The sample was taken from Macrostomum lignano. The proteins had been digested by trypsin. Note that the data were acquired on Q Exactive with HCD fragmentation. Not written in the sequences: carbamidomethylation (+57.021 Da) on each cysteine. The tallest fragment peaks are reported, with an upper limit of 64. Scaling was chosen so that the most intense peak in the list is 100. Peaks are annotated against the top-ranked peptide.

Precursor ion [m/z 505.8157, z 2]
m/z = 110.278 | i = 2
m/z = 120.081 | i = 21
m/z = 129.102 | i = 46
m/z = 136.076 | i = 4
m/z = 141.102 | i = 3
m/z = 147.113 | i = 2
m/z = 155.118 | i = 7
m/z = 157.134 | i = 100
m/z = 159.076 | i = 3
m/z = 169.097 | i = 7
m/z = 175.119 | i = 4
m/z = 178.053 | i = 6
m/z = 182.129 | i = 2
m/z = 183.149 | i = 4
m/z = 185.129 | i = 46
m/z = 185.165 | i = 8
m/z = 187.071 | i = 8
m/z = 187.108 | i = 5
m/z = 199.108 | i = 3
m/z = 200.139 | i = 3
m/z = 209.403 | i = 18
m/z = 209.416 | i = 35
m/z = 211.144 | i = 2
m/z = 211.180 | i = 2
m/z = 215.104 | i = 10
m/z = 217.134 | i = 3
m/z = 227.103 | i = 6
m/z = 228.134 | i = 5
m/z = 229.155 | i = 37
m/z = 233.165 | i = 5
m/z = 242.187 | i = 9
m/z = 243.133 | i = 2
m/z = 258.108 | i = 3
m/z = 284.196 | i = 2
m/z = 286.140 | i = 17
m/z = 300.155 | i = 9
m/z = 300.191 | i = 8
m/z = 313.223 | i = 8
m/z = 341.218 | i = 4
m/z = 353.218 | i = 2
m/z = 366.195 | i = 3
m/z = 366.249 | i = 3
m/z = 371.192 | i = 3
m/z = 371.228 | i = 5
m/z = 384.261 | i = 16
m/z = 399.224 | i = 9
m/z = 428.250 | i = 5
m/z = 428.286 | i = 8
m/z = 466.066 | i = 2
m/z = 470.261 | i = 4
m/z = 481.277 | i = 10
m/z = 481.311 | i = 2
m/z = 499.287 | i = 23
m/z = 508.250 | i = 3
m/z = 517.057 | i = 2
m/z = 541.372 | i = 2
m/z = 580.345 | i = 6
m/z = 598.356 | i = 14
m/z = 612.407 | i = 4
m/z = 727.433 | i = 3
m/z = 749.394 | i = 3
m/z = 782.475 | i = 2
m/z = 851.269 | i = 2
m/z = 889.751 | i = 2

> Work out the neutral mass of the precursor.
The neutral mass is 1009.617 Da, from (m/z − 1.00728) × 2.

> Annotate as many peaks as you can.
| m/z | ion |
|---|---|
| 229.155 | y2 +PL |
| 300.191 | y3 +A |
| 428.286 | y4 +K |
| 541.372 | y5 +L |
| 612.407 | y6 +A |
| 727.433 | y7 +D |
| 185.129 | b2 +AL |
| 284.196 | b3 +V |
| 399.224 | b4 +D |
| 470.261 | b5 +A |
| 782.475 | b8 +LKA |
| 211.144 | y2-H2O |
| 157.134 | a2 |
| 371.228 | a4 |
| 286.140 | int VDA |
| 300.155 | int DAL |
| 313.223 | int ALK |
| 384.261 | int ALKA |
| 428.250 | int DALK |

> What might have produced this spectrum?
ALVDALKAPL [confident]

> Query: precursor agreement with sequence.
Calculated m/z: 505.8159; error: -0.3 ppm.